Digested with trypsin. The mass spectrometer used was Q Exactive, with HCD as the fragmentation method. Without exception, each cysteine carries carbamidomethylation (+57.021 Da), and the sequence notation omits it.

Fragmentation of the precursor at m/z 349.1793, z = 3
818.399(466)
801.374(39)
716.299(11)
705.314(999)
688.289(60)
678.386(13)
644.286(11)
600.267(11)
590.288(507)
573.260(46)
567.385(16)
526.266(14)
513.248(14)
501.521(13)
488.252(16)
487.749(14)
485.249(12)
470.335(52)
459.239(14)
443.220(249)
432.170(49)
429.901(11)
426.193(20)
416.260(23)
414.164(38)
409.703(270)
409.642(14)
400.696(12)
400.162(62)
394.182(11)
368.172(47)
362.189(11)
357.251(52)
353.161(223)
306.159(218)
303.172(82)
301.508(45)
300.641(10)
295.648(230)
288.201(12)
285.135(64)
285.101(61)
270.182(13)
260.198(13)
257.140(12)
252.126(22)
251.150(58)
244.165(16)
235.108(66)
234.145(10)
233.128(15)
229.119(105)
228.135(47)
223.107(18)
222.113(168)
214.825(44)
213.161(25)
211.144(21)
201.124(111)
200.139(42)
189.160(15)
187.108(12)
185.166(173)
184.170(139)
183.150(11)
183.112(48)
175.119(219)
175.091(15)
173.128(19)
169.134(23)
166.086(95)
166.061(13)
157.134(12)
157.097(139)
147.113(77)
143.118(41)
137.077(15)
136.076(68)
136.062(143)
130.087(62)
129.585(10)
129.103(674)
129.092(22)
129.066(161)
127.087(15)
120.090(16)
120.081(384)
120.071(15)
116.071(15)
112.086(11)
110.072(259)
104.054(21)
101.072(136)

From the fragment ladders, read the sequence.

A precursor at m/z 349.1793 with charge 3+ means a neutral mass of 1044.516 Da.

The y series goes from the C-terminus, and its starting value is water plus a proton (19.018):
y1 175.119: +156.101 = R
y2 306.159: +131.040 = M
y3 443.220: +137.061 = H
y4 590.288: +147.068 = F
y5 705.314: +115.026 = D
y6 818.399: +113.085 = L/I
Remaining mass between the last y ion and MH+: 227.12 = maybe A + R, or L/I + N, or Q + V; order not shown

Stepping through the b ions from the N-terminus, beginning from a proton (1.007):
b? 129.066: +128.059 = maybe Q, or A + G; order not shown
b? 228.135: +99.069 = V

Sequence with mass gaps: [128.059]VLDFHMR. L stands for leucine or isoleucine, which have the same mass.

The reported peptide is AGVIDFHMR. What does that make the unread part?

AG weighs 128.059, for the gap of 128.059.
Peptide mass: 1044.517 Da (calculated).

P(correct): 99%
Peak identities: {"101.072": "a2", "104.054": "imm M", "110.072": "imm H", "112.086": "imm R-NH3", "120.081": "imm F", "129.066": "b2", "129.103": "int. GV-CO", "157.097": "int. GV", "175.119": "y1", "185.166": "int. VI-CO", "200.139": "a3", "201.124": "int. ID-CO", "213.161": "int. VI", "222.113": "y3(2+)", "228.135": "b3", "229.119": "int. ID", "257.140": "int. FH-CO", "270.182": "int. GVI", "285.135": "int. FH", "295.648": "y4(2+)", "306.159": "y2", "353.161": "y5(2+)", "400.162": "int. DFH", "400.696": "y6-H2O(2+)", "409.703": "y6(2+)", "426.193": "y3-NH3", "443.220": "y3", "459.239": "y7(2+)", "487.749": "y8(2+)", "488.252": "y8(2+) 13C", "513.248": "int. IDFH", "573.260": "y4-NH3", "590.288": "y4", "688.289": "y5-NH3", "705.314": "y5", "801.374": "y6-NH3", "818.399": "y6"}